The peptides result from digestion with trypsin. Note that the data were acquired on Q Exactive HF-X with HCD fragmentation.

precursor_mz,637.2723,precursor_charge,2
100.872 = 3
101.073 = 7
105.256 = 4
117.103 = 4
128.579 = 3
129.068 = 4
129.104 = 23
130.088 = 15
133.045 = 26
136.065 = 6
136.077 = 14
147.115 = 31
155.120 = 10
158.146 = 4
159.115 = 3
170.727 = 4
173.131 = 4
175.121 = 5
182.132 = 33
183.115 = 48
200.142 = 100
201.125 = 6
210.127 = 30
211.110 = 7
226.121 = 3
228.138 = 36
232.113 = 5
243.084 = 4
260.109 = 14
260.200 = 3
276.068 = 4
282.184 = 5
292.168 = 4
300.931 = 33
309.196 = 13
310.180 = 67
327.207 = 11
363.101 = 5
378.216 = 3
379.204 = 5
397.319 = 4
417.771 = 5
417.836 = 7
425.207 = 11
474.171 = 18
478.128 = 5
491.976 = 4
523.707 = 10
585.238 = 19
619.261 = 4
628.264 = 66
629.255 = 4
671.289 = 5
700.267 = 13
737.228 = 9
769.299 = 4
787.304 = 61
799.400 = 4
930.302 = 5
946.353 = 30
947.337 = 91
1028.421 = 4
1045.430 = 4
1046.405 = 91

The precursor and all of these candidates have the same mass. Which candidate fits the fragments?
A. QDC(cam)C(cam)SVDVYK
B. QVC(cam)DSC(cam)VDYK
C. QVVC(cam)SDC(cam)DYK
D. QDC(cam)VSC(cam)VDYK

Option C. Totals of matched b and y ions: 2 for A, 6 for B, 12 for C and 3 for D.

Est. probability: 99%
Fragment ions: 200.142 a2, 947.337 y7, 1046.405 y8, 310.180 y2, 628.264 p-18^2, 787.304 y6, 228.138 b2, 147.115 y1, 946.353 b8-18, 210.127 b2-18, 133.045 Imm-C(cam), 129.104 y1-18, 585.238 y4, 474.171 y7^2, 130.088 y1-17, 136.077 Imm-Y, 260.109 internal VC(cam), 700.267 y5, 309.196 b3-18, 425.207 y3, 327.207 b3, 523.707 y8^2, 211.110 b2-17, 101.073 a1, 671.289 b6-18, 478.128 internal SDC(cam)D, 930.302 y7-17, 232.113 internal VC(cam)-28, 363.101 internal C(cam)SD, 769.299 y6-18, 292.168 y2-18, 276.068 internal DC(cam)